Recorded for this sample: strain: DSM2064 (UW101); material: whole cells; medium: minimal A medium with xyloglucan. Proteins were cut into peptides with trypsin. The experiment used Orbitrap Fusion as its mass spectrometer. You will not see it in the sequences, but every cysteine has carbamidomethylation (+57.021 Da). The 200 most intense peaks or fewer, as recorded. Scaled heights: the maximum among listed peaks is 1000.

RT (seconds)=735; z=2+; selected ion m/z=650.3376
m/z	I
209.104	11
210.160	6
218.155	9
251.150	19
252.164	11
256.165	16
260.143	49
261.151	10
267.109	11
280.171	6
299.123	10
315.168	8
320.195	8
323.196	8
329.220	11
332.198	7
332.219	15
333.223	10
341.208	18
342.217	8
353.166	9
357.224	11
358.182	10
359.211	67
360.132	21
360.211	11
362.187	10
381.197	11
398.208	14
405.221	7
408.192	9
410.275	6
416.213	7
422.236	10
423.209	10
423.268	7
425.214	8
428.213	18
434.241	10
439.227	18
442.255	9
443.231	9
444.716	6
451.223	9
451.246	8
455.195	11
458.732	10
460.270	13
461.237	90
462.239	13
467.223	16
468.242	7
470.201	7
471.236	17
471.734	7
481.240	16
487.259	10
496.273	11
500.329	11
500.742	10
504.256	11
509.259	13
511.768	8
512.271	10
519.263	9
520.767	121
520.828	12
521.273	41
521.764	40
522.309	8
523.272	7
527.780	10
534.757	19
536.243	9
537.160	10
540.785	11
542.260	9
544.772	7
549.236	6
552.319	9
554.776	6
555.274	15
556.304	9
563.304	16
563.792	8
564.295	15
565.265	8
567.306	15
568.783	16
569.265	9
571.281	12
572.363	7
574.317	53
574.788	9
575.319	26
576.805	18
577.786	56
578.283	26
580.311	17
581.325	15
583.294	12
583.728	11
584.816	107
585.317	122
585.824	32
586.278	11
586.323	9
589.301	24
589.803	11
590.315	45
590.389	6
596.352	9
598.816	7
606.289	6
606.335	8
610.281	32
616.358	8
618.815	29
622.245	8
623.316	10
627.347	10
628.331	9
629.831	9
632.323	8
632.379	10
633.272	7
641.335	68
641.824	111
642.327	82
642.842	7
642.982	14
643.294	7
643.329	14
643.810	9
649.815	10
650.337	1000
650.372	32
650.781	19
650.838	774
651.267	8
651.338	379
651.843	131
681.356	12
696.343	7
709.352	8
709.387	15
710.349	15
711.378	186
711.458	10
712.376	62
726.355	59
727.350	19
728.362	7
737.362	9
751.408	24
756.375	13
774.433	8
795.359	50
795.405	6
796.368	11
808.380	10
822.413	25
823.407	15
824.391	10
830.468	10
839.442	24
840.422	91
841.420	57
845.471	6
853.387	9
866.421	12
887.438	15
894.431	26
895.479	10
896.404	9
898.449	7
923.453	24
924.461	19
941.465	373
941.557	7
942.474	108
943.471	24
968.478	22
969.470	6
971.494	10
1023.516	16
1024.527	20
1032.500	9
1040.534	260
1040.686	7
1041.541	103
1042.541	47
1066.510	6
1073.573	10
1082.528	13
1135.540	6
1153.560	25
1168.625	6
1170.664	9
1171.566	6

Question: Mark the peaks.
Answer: 251.150 is internal HI; 260.143 is b2; 267.109 is internal EH; 315.168 is y3-NH3; 359.211 is b3; 360.211 is b3 13C; 428.213 is internal IENA; 443.231 is b4-NH3; 461.237 is y4; 462.239 is y4 13C; 467.223 is internal VTEH; 471.236 is y8(2+); 471.734 is y8(2+) 13C; 481.240 is internal TEHI; 511.768 is y9-H2O(2+); 512.271 is y9-H2O(2+) 13C; 520.767 is y9(2+); 521.273 is y9(2+) 13C; 556.304 is y5-H2O; 571.281 is b5-H2O; 574.317 is y5; 575.319 is y5 13C; 584.816 is y10(2+); 585.317 is y10(2+) 13C; 585.824 is y10(2+) 13C2; 586.323 is y10(2+) 13C3; 589.301 is b5; 641.335 is p-H2O(2+); 641.824 is p-NH3(2+); 642.327 is p-NH3(2+) 13C; 650.337 is p(2+); 650.838 is p(2+) 13C; 651.338 is p(2+) 13C2; 651.843 is p(2+) 13C3; 711.378 is y6; 712.376 is y6 13C; 726.355 is b6; 822.413 is b7-NH3; 839.442 is b7; 840.422 is y7; 841.420 is y7 13C; 923.453 is y8-H2O; 924.461 is y8-H2O 13C; 941.465 is y8; 942.474 is y8 13C; 943.471 is y8 13C2; 968.478 is b8; 1023.516 is y9-NH3; 1024.527 is y9-NH3 13C; 1040.534 is y9; 1041.541 is y9 13C; 1042.541 is y9 13C2; 1082.528 is b9; 1135.540 is b10-H2O; 1153.560 is b10; 1168.625 is y10

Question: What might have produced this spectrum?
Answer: MKVTEHIENAK [almost certain]

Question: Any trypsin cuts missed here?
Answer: Yes; the enzyme missed 1, after K2.

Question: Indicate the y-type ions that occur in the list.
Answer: y4, y5, y6, y7, y8, y9 and y10.

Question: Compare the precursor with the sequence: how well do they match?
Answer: Calculation gives m/z 650.3399, hence an error of -3.6 ppm.